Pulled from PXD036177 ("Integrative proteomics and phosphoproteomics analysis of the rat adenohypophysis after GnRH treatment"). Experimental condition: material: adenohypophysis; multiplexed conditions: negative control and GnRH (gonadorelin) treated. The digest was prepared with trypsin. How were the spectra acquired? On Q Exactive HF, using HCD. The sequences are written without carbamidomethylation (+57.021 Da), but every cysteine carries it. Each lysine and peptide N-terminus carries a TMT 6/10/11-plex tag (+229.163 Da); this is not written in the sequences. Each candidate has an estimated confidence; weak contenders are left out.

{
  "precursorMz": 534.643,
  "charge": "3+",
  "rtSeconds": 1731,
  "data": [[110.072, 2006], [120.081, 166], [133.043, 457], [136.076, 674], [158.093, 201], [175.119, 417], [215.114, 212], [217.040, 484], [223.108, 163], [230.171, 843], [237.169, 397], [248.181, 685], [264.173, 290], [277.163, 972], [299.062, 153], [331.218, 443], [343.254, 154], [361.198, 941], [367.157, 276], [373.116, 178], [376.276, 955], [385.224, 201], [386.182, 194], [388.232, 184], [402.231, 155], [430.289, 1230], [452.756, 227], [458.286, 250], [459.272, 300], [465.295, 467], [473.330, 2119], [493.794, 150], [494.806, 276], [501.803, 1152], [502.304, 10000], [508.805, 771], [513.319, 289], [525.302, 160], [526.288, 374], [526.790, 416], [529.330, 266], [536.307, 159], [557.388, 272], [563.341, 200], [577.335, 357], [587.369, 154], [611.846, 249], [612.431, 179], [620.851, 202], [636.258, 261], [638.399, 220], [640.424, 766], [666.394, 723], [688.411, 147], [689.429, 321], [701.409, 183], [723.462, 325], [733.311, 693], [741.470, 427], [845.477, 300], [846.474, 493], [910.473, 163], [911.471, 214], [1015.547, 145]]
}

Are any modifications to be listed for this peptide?
The answer is no.

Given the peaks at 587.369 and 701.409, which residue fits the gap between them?
The gap amounts to 114.040; the matching residue is asparagine (N) at residue mass 114.043.

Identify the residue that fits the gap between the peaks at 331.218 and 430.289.
Measured gap 99.071 versus residue mass 99.068: a match to valine (V).

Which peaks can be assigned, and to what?
  376.276 y1 +K
  473.330 y2 +P
  237.169 y2²⁺
  587.369 y3 +N
  701.409 y4 +N
  331.218 b1 +T
  430.289 b2 +V
  640.424 b4 +PL
  741.470 b5 +T
  1015.547 b7 +CN
  723.462 b5-H2O
  612.431 a4
  133.043 imm C(cam)
  230.171 cleaved tag

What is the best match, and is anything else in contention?
TVPLTCNNPK
ID confidence: 0.99

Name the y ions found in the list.
y1, y2, y3 and y4.